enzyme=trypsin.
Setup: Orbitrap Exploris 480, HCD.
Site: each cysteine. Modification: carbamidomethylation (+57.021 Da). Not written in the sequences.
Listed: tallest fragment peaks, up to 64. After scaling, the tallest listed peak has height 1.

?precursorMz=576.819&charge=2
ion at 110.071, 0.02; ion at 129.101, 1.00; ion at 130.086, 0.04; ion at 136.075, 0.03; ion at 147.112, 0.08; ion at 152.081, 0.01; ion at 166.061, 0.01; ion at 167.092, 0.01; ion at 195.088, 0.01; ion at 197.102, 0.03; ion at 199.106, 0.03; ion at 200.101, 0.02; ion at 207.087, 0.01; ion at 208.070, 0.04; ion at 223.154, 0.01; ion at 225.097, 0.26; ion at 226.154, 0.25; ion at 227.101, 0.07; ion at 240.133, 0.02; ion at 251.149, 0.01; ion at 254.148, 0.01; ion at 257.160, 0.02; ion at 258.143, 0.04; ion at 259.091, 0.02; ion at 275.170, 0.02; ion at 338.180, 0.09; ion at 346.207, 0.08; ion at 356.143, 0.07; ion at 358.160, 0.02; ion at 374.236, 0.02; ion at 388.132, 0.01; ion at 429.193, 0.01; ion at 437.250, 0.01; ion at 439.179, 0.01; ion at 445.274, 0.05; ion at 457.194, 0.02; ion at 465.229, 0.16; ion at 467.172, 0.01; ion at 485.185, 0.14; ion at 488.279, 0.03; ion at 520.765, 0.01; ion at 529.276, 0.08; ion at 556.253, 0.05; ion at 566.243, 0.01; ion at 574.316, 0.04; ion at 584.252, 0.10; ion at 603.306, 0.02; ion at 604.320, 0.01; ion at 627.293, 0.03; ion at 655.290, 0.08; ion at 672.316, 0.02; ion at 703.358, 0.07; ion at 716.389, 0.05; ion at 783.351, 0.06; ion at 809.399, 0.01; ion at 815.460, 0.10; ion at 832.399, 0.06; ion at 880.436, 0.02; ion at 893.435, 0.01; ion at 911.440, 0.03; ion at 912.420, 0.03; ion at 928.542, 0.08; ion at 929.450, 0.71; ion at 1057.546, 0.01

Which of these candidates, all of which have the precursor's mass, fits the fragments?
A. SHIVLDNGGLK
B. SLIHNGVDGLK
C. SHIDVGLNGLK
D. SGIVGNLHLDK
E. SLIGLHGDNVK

SHIVLDNGGLK, option A. Counting the matched b and y ions gives 11 for A, 2 for B, 6 for C, 2 for D and 1 for E.

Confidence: confident, 99%
Identified fragments: 110.07 is imm. H, 129.10 is y1-H2O+, 130.09 is y1-NH3+, 147.11 is y1+, 197.10 is a2+, 207.09 is b2-H2O+, 225.10 is b2+, 338.18 is b3+, 374.24 is y4+, 437.25 is b4+, 488.28 is y5+, 603.31 is y6+, 716.39 is y7+, 815.46 is y8+, 893.44 is b9+, 928.54 is y9+